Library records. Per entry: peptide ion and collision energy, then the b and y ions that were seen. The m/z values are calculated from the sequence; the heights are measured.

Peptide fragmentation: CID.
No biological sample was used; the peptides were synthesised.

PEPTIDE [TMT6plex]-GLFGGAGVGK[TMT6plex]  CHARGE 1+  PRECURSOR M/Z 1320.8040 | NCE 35
	376.276, 3 = y1
	400.276, 6 = b2
	433.297, 29 = y2
	532.366, 9 = y3
	547.344, 17 = b3
	589.387, 37 = y4
	604.366, 14 = b4
	660.424, 15 = y5
	661.387, 28 = b5
	717.446, 23 = y6
	732.424, 40 = b6
	774.467, 60 = y7
	789.446, 96 = b7
	888.514, 100 = b8
	921.536, 57 = y8
	945.536, 43 = b9
	1034.620, 29 = y9

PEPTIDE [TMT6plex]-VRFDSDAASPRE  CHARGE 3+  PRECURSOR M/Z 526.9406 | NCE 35
	243.174, 9 = b2 2+
	244.627, 2 = y4 2+
	304.162, 1 = y2
	315.664, 1 = y6 2+
	316.708, 2 = b3 2+
	329.239, 3 = b1
	374.221, 100 = b4 2+
	401.214, 8 = y3
	417.737, 7 = b5 2+
	474.207, 5 = y9 2+
	475.251, 90 = b6 2+
	485.340, 15 = b2
	488.246, 16 = y4
	510.769, 22 = b7 2+
	546.288, 15 = b8 2+
	547.741, 5 = y10 2+
	559.283, 16 = y5
	589.804, 16 = b9 2+
	625.792, 2 = y11 2+
	630.321, 80 = y6
	632.408, 9 = b3
	638.330, 4 = b10 2+
	745.348, 6 = y7
	832.380, 39 = y8
	834.467, 10 = b5

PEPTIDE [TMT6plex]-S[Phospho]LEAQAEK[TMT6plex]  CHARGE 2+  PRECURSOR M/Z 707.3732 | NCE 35
	376.276, 99 = y1
	388.229, 2 = y5 2+
	397.169, 35 = b1
	452.750, 4 = y6 2+
	505.318, 40 = y2
	509.293, 3 = y7 2+
	510.253, 7 = b2
	576.355, 66 = y3
	639.295, 74 = b3
	710.332, 1 = b4
	775.451, 100 = y5
	838.391, 35 = b5
	904.494, 35 = y6
	909.428, 19 = b6
	1017.578, 60 = y7
	1038.471, 32 = b7

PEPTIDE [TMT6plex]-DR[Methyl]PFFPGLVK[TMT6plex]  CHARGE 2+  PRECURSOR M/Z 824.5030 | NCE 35
	345.197, 5 = b1
	376.276, 16 = y1
	475.344, 6 = y2
	515.314, 8 = b2
	530.792, 2 = b7 2+
	587.335, 4 = b8 2+
	588.428, 3 = y3
	636.869, 5 = b9 2+
	645.450, 3 = y4
	652.408, 100 = y9 2+
	742.502, 25 = y5
	759.435, 4 = b4
	889.571, 7 = y6
	906.503, 7 = b5
	1036.639, 2 = y7
	1060.578, 2 = b7
	1133.692, 28 = y8
	1173.662, 6 = b8
	1272.730, 15 = b9
	1303.809, 3 = y9

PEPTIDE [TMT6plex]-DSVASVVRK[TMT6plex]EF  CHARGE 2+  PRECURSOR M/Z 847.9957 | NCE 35
	345.197, 14 = b1
	432.229, 4 = b2
	503.816, 2 = y6 2+
	531.298, 4 = b3
	547.332, 3 = y7 2+
	582.851, 2 = y8 2+
	602.335, 8 = b4
	632.385, 3 = y9 2+
	652.387, 6 = y3
	675.901, 100 = y10 2+
	689.367, 4 = b5
	700.935, 9 = b9 2+
	765.456, 83 = b10 2+
	788.435, 7 = b6
	808.488, 7 = y4
	887.504, 4 = b7
	907.556, 3 = y5
	1006.625, 2 = y6
	1043.605, 3 = b8
	1093.657, 5 = y7
	1164.694, 6 = y8
	1263.762, 2 = y9
	1350.794, 7 = y10

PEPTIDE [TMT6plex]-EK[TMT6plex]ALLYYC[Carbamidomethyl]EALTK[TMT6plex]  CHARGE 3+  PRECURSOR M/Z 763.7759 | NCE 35
	359.213, 4 = b1
	376.276, 24 = y1
	394.258, 5 = b3 2+
	395.747, 1 = y5 2+
	450.800, 30 = b4 2+
	475.763, 5 = y6 2+
	477.323, 41 = y2
	507.342, 51 = b5 2+
	557.294, 3 = y7 2+
	588.873, 56 = b6 2+
	590.407, 47 = y3
	638.826, 9 = y8 2+
	661.445, 30 = y4
	670.405, 43 = b7 2+
	716.471, 37 = b2
	750.420, 30 = b8 2+
	751.910, 21 = y10 2+
	790.487, 22 = y5
	814.942, 61 = b9 2+
	850.460, 100 = b10 2+
	900.592, 5 = b4
	907.002, 26 = b11 2+
	950.518, 22 = y6
	957.526, 23 = b12 2+
	966.057, 4 = y12 2+
	1013.676, 12 = b5
	1113.581, 9 = y7
	1176.739, 7 = b6
	1276.645, 7 = y8
	1339.803, 3 = b7
	1502.813, 2 = y10
	1573.850, 1 = y11
	1628.876, 2 = b9

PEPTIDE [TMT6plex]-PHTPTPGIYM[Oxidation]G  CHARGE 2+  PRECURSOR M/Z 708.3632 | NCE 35
	223.075, 2 = y2
	327.223, 2 = b1
	382.219, 2 = b5 2+
	386.138, 28 = y3
	430.745, 5 = b6 2+
	459.256, 13 = b7 2+
	464.282, 16 = b2
	499.222, 5 = y4
	515.798, 42 = b8 2+
	545.255, 5 = y10 2+
	556.244, 9 = y5
	565.330, 34 = b3
	597.329, 42 = b9 2+
	653.296, 100 = y6
	662.382, 28 = b4
	670.847, 64 = b10 2+
	754.344, 6 = y7
	763.430, 94 = b5
	851.397, 21 = y8
	860.483, 7 = b6
	917.504, 12 = b7
	952.444, 15 = y9
	1030.588, 50 = b8
	1089.503, 1 = y10
	1193.652, 14 = b9

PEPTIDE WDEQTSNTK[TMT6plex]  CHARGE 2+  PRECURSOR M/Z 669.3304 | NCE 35
	302.114, 6 = b2
	339.703, 18 = y4 2+
	376.276, 36 = y1
	390.227, 2 = y5 2+
	431.156, 10 = b3
	454.256, 4 = y6 2+
	477.323, 29 = y2
	518.777, 6 = y7 2+
	559.215, 15 = b4
	576.291, 3 = y8 2+
	591.366, 31 = y3
	660.262, 100 = b5
	678.398, 41 = y4
	747.294, 5 = b6
	779.446, 39 = y5
	861.337, 5 = b7
	907.505, 9 = y6
	962.385, 7 = b8
	1036.547, 4 = y7
	1151.574, 2 = y8

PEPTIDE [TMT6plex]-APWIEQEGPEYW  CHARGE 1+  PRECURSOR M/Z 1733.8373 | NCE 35
	584.339, 12 = b3
	594.256, 1 = y4
	651.277, 1 = y5
	697.423, 21 = b4
	780.320, 2 = y6
	826.466, 48 = b5
	908.378, 2 = y7
	954.525, 40 = b6
	1037.421, 2 = y8
	1083.567, 100 = b7
	1140.589, 62 = b8
	1150.505, 2 = y9
	1237.641, 7 = b9
	1366.684, 69 = b10
	1433.637, 62 = y11
	1529.747, 99 = b11

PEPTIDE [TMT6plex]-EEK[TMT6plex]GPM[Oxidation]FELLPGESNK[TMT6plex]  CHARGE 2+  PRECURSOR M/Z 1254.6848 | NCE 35
	376.276, 2 = y1
	488.255, 3 = b2
	490.319, 3 = y2
	577.351, 13 = y3
	706.393, 3 = y4
	763.415, 4 = y5
	768.413, 1 = b9 2+
	824.955, 2 = b10 2+
	845.513, 12 = b3
	860.468, 100 = y6
	901.992, 1 = b12 2+
	902.535, 9 = b4
	966.513, 1 = b13 2+
	973.552, 15 = y7
	1011.061, 4 = y14 2+
	1067.051, 3 = b15 2+
	1075.582, 8 = y15 2+
	1086.636, 12 = y8
	1146.623, 4 = b6
	1215.678, 4 = y9
	1293.691, 2 = b7
	1362.747, 4 = y10
	1422.734, 7 = b8
	1535.818, 10 = b9
	1606.835, 2 = y12
	1648.902, 33 = b10
	1663.856, 4 = y13
	1932.019, 4 = b13

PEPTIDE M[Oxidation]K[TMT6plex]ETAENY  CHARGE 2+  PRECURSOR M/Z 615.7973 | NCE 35
	182.081, 1 = y1
	296.124, 13 = y2
	403.718, 2 = b5 2+
	425.167, 7 = y3
	468.239, 12 = b6 2+
	496.204, 6 = y4
	505.301, 10 = b2
	525.260, 100 = b7 2+
	542.280, 7 = y7 2+
	597.251, 4 = y5
	634.343, 9 = b3
	726.294, 4 = y6
	735.391, 9 = b4
	806.428, 16 = b5
	935.471, 27 = b6
	1049.513, 1 = b7

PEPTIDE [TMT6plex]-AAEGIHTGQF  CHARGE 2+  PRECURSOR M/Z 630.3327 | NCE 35
	294.145, 3 = y2
	301.207, 2 = b1
	351.166, 1 = y3
	372.244, 2 = b2
	404.729, 24 = b6 2+
	452.214, 8 = y4
	455.253, 38 = b7 2+
	480.233, 2 = y9 2+
	483.764, 22 = b8 2+
	501.287, 10 = b3
	547.793, 100 = b9 2+
	558.308, 9 = b4
	589.273, 19 = y5
	671.393, 41 = b5
	702.357, 1 = y6
	759.378, 4 = y7
	808.451, 37 = b6
	909.499, 5 = b7
	959.458, 1 = y9
	966.521, 6 = b8

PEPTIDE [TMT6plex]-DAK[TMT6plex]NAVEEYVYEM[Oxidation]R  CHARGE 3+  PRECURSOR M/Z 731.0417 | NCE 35
	479.790, 2 = b5 2+
	529.324, 3 = b6 2+
	593.845, 3 = b7 2+
	658.367, 4 = b8 2+
	709.816, 100 = y11 2+
	739.898, 2 = b9 2+
	789.432, 4 = b10 2+
	870.964, 2 = b11 2+
	935.485, 7 = b12 2+

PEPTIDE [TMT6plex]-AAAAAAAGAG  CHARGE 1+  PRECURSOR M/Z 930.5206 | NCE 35
	301.207, 4 = b1
	372.244, 7 = b2
	443.282, 14 = b3
	514.319, 25 = b4
	585.356, 41 = b5
	630.321, 1 = y9
	656.393, 58 = b6
	727.430, 62 = b7
	784.451, 51 = b8
	855.489, 100 = b9